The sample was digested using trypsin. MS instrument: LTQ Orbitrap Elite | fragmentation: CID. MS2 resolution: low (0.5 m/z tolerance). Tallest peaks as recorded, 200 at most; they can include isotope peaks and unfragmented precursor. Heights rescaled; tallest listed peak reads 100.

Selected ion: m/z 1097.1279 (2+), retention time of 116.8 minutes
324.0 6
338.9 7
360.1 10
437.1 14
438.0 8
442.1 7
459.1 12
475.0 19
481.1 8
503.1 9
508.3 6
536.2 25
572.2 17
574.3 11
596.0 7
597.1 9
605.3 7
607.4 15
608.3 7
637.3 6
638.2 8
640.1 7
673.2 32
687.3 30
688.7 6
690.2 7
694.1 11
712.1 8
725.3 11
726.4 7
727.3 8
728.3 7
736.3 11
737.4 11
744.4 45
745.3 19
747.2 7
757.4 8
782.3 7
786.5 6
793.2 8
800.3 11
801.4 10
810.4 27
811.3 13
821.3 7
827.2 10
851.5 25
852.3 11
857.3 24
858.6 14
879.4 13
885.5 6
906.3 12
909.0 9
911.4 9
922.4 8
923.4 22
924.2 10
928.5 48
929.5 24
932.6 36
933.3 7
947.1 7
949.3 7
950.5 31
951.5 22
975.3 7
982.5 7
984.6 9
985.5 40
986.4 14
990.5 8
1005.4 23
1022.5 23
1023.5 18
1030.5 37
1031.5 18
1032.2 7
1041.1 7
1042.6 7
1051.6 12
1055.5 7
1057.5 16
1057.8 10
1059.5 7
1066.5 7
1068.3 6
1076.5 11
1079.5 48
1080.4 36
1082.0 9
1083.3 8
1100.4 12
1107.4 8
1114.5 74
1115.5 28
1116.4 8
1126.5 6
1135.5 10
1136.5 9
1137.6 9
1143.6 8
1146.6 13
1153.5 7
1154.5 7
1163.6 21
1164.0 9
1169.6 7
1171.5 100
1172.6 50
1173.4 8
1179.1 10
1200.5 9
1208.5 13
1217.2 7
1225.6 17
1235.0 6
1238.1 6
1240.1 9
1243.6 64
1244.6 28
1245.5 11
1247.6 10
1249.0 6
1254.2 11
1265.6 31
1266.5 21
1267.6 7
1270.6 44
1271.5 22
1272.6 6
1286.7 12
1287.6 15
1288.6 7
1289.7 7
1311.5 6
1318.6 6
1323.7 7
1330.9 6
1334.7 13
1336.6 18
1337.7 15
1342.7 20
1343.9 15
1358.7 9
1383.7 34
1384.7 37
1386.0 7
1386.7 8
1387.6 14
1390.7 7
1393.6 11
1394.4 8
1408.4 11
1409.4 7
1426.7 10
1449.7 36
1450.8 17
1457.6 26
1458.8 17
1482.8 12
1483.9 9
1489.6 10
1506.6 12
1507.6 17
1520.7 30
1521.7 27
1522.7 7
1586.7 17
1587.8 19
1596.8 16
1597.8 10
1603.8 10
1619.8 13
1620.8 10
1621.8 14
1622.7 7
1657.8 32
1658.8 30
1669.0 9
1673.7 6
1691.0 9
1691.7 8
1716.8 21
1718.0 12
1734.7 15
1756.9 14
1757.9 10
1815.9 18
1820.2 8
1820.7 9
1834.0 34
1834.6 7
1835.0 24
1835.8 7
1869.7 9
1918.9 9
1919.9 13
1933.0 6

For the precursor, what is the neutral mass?
Result 2192.241 Da; calc: (m/z − 1.00728) × 2.

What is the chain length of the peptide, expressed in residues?
A total of 21 residues.

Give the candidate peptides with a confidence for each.
PLLIVAEDVEGEALATLVVNK
ID confidence: highly likely, 90%

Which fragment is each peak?
y3 360.1; b4 437.1; y4-17 442.1; y4 459.1; a5 508.3; b5 536.2; y5 572.2; b6 607.4; b6 isotope 608.3; y6 673.2; b7 736.3; y7 744.4; y7 isotope 745.3; b8 851.5; b8 isotope 852.3; y8 857.3; a9 922.4; y9 928.5; y9 isotope 929.5; b9 950.5; b9 isotope 951.5; y10 1057.5; b10 1079.5; b10 isotope 1080.4; y11 1114.5; y11 isotope 1115.5; y12-18 1225.6; y12 1243.6; y12 isotope 1244.6; b12-18 1247.6; b12 1265.6; b12 isotope 1266.5; b13-18 1318.6; b13 1336.6; b13 isotope 1337.7; y13 1342.7; y13 isotope 1343.9; b14 1449.7; b14 isotope 1450.8; y14 1457.6; y14 isotope 1458.8; b15 1520.7; b15 isotope 1521.7; y15 1586.7; y15 isotope 1587.8; b16-18 1603.8; b16 1621.8; b16 isotope 1622.7; y16 1657.8; y16 isotope 1658.8; b17-18 1716.8; b17-18 isotope 1718.0; y17 1756.9; y17 isotope 1757.9; b18-18 1815.9; b18 1834.0; b19 1933.0

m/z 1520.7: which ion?
The signal at m/z 1520.7 corresponds to b15, namely the first 15 residues (PLLIVAEDVEGEALA), charge 1+.

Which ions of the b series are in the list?
b4, b5, b6, b7, b8, b9, b10, b12, b13, b14, b15, b16, b18 and b19.

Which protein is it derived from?
Chaperonin GroEL (groEL, P34939, Rhizobium leguminosarum), residues 246 to 266 (not unique: other genes encoding it, 1).